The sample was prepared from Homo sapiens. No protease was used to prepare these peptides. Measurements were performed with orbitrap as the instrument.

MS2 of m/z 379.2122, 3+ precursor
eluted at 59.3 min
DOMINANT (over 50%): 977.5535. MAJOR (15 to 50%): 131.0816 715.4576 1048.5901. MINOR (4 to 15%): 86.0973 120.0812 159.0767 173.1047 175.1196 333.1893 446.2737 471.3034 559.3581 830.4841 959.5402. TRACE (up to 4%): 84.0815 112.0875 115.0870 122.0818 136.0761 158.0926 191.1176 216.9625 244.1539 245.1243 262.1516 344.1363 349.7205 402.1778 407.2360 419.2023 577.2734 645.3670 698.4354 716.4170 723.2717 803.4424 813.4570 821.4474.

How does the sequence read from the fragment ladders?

The precursor ion at m/z 379.2122 carries charge 3+, so its neutral mass is 1134.615 Da.

Reading from the C-terminal end, the y series starts at water plus a proton (19.018):
y1 175.1196: +156.1018 = R
y2 262.1516: +87.0320 = S
y3 333.1893: +71.0377 = A
y4 446.2737: +113.0844 = L/I
y5 559.3581: +113.0844 = L/I
y6 715.4576: +156.0995 = R
y7 830.4841: +115.0265 = D
y8 977.5535: +147.0694 = F
y9 1048.5901: +71.0366 = A
From the last y ion up to MH+: 87.03 = S

The b ladder begins at 1.007 (a proton) and is read from the N-terminus:
b2 159.0767: +158.0694 = a gap consistent with A + S, or G + T
b ion 577.2734: +418.1967 = a gap, not read here
b ion 803.4424: +226.1690 = perhaps L/I + L/I
The whole peptide (MH+ - H2O) lies 314.17 above the last b ion, matching a gap consistent with K + W

Matched peptide: SAFDRILASR. Calculated mass: 1134.615 Da. Note that the steps do not separate L from I.

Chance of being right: 0.99
Matched peaks:
mz,ion
175.12,y1
262.15,y2
333.19,y3
446.27,y4
559.36,y5
715.46,y6
830.48,y7
977.55,y8
1048.59,y9
159.08,b2
577.27,b5
803.44,b7
158.09,y1-NH3
245.12,y2-NH3
698.44,y6-NH3
349.72,y6-NH3^2
813.46,y7-NH3
407.24,y7-NH3^2
959.54,y8-H2O
131.08,a2
419.20,internal FDR
86.10,imm(L/I)
112.09,imm(R-NH3)
120.08,imm(F)